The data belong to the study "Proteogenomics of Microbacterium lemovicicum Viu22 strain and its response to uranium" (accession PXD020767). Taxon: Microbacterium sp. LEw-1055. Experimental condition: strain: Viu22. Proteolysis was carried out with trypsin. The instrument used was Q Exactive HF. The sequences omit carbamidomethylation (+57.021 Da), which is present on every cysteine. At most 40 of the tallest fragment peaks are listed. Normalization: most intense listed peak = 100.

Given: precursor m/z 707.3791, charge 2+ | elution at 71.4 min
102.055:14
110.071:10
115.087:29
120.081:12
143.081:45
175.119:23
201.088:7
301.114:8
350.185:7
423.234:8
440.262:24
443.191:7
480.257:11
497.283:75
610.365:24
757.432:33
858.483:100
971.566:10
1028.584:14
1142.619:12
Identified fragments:
102.06: Imm-E
115.09: a(2)
120.08: Imm-F
143.08: b(2)
175.12: y(1)
201.09: int(AE)
301.11: int(ENG)
423.23: y(4)-NH3
440.26: y(4)
443.19: b(5)
480.26: y(5)-NH3
497.28: y(5)
610.37: y(6)
757.43: y(7)
858.48: y(8)
971.57: y(9)
1028.58: y(10)
1142.62: y(11)
Peptide: AAENGITFIGPPAR
Confidence: 0.99
Modifications: none; Theoretical neutral mass: 1412.7412 Da; Precursor error: +1.7 ppm; Intensity explained: 96%; Bonds covered: 10 of 13; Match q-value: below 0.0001; Measured neutral mass: 1412.744 Da